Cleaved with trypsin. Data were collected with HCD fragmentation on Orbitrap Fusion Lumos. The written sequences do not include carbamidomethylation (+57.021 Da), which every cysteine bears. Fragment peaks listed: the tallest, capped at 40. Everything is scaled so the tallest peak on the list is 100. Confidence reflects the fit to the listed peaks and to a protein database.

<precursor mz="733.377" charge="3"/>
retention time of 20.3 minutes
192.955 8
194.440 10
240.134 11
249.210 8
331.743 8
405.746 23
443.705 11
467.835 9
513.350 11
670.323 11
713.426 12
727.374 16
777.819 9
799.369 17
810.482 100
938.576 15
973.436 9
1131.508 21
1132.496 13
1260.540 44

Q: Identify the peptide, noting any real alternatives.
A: RQQQEESSSAEKPAEKPIR
Estimated confidence: 0.99

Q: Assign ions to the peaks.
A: 405.746 (y7++); 443.705 (b7++); 513.350 (y4); 670.323 (b5); 713.426 (y6); 727.374 (parent-H2O+++); 799.369 (b6); 810.482 (y7); 938.576 (y8); 973.436 (b8); 1131.508 (b10); 1260.540 (b11)

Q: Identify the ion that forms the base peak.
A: For m/z 810.482, the assignment is y7: the last 7 residues (PAEKPIR), charge 1+.